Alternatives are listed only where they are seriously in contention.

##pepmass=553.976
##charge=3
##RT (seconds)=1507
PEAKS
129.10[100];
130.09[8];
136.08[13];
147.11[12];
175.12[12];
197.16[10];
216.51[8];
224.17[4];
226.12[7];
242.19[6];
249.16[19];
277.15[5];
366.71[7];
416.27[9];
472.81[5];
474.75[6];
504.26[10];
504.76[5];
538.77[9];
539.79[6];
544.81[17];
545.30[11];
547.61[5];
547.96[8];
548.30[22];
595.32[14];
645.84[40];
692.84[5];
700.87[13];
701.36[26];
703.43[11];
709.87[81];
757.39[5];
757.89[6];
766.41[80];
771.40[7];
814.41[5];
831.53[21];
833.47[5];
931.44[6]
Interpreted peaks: y1+ +R 175.12, y6++ 366.71, y8++ +SE 474.75, y9++ +Q 538.77, y10++ +L 595.32, y11++ +T 645.84, y12++ +Q 709.87, y13++ +L 766.41, b2+ +KL 242.19, y12-H2O++ 700.87, y12-NH3++ 701.36, y13-NH3++ 757.89, b2-H2O+ 224.17, precursor-NH3+++ 548.30
Proposed peptides:
1) KLQTLQSENSSLRR, confident
Theoretical neutral mass: 1658.9064 Da | Intensity explained: 50% | Backbone bonds with an ion: 8 of 13 | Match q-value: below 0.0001 | Protein match: ARF GTPase-activating protein GIT2 (Git2, Q9JLQ2) | Protein's organism: Mus musculus

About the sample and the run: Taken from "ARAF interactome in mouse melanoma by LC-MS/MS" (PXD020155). Taxonomy: Mus musculus. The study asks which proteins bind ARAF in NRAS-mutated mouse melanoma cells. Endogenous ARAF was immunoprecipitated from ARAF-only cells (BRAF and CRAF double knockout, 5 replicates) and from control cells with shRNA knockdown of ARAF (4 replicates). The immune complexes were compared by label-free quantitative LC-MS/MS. Sample details: strain: NRAS-mutated mouse melanoma cells; material: cultured melanoma cells; medium: HAM F-12 with 10% fetal bovine serum; extract: anti-ARAF immunoprecipitation, on-bead tryptic digest. Peptides were produced with trypsin as the protease. Note that the data were acquired on Q Exactive HF-X with HCD fragmentation.